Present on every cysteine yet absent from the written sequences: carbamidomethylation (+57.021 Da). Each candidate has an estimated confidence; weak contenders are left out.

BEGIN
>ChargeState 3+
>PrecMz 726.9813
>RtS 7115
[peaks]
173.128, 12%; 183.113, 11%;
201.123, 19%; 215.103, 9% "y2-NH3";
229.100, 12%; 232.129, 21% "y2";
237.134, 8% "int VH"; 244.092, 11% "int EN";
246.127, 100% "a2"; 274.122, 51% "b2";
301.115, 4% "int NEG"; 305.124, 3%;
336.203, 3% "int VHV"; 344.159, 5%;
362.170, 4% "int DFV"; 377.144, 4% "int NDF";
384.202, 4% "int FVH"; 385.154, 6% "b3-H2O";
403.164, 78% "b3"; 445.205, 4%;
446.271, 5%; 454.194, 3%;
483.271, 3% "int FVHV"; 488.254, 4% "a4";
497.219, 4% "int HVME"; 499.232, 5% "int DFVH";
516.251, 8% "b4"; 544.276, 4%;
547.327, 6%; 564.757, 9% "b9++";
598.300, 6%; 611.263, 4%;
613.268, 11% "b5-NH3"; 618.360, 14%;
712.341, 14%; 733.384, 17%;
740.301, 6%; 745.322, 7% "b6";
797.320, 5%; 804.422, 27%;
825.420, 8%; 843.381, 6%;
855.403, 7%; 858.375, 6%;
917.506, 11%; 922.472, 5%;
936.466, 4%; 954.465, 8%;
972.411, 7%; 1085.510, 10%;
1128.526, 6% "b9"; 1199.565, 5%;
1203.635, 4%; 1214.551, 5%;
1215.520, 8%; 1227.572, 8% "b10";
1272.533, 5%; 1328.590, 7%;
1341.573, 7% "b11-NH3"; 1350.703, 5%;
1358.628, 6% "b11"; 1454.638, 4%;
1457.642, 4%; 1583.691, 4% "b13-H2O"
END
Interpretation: CLEINDFVHVMENEGCVN
Chance of being right: 0.90
Mods: only the fixed ones
Theoretical neutral mass: 2177.9180 Da
Precursor error: +1.9 ppm
Matched intensity: 57%
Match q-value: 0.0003
Source protein: Complement C3 isoform X1 (LOC106564830, A0A1S3L7F1)
Protein positions: 1635-1652
Precursor neutral mass: 2177.922 Da

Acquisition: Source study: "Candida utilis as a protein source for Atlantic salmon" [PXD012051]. Sample: Salmo salar. Sample conditions: material: blood plasma. Proteolysis: trypsin. Mass spectrometer used: Q Exactive.